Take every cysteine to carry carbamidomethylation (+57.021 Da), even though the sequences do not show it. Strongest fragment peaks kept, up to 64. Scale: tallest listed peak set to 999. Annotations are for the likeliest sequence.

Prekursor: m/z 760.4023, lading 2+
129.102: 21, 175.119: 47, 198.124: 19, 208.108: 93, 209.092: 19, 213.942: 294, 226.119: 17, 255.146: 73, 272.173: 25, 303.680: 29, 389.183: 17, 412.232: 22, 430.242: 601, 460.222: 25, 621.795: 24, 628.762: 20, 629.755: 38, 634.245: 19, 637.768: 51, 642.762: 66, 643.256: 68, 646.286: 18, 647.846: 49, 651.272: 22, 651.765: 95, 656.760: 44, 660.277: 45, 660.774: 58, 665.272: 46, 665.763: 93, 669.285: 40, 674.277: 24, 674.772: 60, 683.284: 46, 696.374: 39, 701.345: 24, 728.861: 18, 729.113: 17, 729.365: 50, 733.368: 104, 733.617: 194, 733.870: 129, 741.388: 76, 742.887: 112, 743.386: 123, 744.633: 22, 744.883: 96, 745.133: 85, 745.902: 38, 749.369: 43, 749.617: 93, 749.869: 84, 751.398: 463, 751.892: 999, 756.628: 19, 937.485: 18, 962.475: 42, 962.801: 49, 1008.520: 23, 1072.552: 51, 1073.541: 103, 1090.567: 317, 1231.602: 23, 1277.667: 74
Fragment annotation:
751.892  parent-NH3++
430.242  y4
751.398  parent-H2O++
1090.567  b11
1073.541  b11-NH3
208.108  b2-H2O
741.388  y7
1277.667  y13-NH3
255.146  y2-NH3
1072.552  b11-H2O
647.846  y13++
175.119  y1
696.374  y14++
272.173  y2
1008.520  y10-NH3
1231.602  b13-NH3
412.232  y4-H2O
198.124  a2
209.092  b2-NH3
937.485  y9-NH3
226.119  b2
ID: QPPTAAGRPVDASPR
Conf.: fairly high
Could also be: -
Modifications: none; Chemical formula: C64H106N22O21; Mass error: -0.2 ppm; Intensity explained: 55%; Protein's organism: Homo sapiens

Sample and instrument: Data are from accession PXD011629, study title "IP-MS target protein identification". Proteins were digested with trypsin. Fragmented by HCD.